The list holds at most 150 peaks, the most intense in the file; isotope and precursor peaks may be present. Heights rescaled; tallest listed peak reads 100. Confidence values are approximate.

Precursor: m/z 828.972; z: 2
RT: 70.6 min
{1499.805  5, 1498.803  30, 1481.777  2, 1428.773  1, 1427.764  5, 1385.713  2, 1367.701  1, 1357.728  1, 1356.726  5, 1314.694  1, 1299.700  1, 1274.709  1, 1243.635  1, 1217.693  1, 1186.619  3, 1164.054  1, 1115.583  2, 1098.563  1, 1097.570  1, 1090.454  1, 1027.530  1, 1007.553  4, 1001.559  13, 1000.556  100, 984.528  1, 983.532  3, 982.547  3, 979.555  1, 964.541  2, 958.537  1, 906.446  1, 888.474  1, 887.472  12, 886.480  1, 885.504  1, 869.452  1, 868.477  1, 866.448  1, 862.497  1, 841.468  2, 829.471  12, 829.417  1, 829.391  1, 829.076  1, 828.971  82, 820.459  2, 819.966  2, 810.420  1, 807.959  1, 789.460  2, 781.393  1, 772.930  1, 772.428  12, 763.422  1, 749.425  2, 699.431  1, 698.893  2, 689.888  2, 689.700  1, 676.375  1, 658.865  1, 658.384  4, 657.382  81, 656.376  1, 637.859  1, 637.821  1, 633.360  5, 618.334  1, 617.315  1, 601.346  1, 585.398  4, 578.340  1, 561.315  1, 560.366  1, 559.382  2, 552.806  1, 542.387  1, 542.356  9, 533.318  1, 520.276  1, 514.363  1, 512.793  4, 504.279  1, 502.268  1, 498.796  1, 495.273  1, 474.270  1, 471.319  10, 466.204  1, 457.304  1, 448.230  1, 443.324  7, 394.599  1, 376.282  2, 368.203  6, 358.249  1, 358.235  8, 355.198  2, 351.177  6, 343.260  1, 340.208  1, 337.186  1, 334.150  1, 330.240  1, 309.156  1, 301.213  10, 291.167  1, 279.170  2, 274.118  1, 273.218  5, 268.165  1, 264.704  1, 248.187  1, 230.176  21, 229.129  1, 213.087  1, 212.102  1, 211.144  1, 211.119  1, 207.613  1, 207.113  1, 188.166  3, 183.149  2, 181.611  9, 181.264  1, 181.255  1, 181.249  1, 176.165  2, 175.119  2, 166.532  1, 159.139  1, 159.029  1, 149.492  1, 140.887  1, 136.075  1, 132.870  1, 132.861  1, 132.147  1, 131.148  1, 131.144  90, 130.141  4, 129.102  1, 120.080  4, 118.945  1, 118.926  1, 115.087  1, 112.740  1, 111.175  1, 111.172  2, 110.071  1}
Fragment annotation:
- y2 +FL, 279.170
- y6, 633.360
- y7 +R, 789.460
- y9 +PN, 1000.556
- y10 +D, 1115.583
- y11 +A, 1186.619
- y12 +L, 1299.700
- y13 +G, 1356.726
- b1 +(+229.16)-A, 301.213
- b2 +G, 358.235
- b3 +L, 471.319
- b4 +A, 542.356
- b5 +D, 657.382
- b7 +PN, 868.477
- b8++ +R, 512.793
- b9++ +P, 561.315
- b12++ +IGS, 689.888
- b13++ +F, 763.422
- y7-NH3, 772.428
- y8-H2O, 885.504
- y8-NH3, 886.480
- y9-H2O, 982.547
- y9-NH3, 983.532
- y10-H2O, 1097.570
- y10-NH3, 1098.563
- b8-NH3, 1007.553
- b8-NH3++, 504.279
- b9-NH3++, 552.806
- b10-NH3, 1217.693
- b11-NH3, 1274.709
- b11-NH3++, 637.859
- a2, 330.240
- a3, 443.324
- precursor-H2O++, 819.966
- precursor++, 828.971
- internal PI-CO, 183.149
- internal PI, 211.144
- internal PN, 212.102
- internal DP, 213.087
- internal PIG, 268.165
- internal PIGS, 355.198
- internal PNR, 368.203
- internal PIGSF, 502.268
- internal PNRPI, 578.340
- imm F, 120.080
- tag reporter, 130.141
- tag reporter, 131.144
- tag reporter, 131.148
- tag reporter isotope, 132.147
- b5 isotope, 658.384
- y9-NH3 isotope, 984.528
- y9 isotope, 1001.559
- y13 isotope, 1357.728
Plausible peptides:
- (+229.16)-AGLADPNRPIGSFL | near certain
Mods: a TMT 6/10/11-plex tag on the N-terminus
Elemental formula: C72[13C]4H122N19[15N]O21
Calculated monoisotopic mass: 1655.9198 Da
From protein: Chaperone protein ClpB (clpB, P63285)
Protein positions: 589-602
Taxon: Escherichia coli
Specificity: one end was not made by the enzyme

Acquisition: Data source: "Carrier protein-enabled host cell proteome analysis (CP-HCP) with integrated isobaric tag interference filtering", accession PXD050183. organism=Escherichia coli. The sample: strain: DH5-alpha; material: cell lysate digest; medium: LB broth. The peptides come from proteins digested with trypsin. Fragment spectra were generated by HCD and measured on Orbitrap Fusion.